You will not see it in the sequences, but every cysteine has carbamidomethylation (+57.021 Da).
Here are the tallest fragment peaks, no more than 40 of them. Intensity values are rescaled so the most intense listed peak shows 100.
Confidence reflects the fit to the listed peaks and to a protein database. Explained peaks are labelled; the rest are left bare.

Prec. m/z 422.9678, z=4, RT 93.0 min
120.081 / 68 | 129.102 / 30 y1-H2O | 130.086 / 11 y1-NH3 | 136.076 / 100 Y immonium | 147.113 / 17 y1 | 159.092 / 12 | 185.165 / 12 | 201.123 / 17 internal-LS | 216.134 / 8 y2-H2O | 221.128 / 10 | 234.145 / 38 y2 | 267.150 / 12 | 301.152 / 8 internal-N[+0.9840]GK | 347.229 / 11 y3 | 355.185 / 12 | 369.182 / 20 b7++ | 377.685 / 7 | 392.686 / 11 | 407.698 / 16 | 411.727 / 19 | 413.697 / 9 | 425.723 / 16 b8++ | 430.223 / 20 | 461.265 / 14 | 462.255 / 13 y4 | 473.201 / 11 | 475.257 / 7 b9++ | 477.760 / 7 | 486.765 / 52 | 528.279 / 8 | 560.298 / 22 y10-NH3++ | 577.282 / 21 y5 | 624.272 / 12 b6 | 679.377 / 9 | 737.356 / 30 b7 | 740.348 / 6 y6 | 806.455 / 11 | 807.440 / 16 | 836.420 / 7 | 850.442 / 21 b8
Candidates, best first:
  DN[+0.9840]GKHALIVYDDLSK, probability 0.95
Calculated monoisotopic mass: 1687.8417 Da | Mass error: +0.2 ppm | Cleavages seen: 9 of 14 | Source protein: ATP synthase subunit alpha, mitochondrial (ATP1, P07251) | Position in protein: 296-310 | Organism: Saccharomyces cerevisiae | Stretches of unproven order: D1-A6

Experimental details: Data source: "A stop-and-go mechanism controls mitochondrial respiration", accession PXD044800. This sample is of Saccharomyces cerevisiae origin. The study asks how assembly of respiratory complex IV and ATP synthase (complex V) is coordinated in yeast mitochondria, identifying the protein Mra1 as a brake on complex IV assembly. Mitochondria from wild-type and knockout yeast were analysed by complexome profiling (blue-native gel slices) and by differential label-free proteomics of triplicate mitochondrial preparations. The sample: material: mitochondria. The protease here was trypsin. Mass spectrometer used: Orbitrap Exploris 480.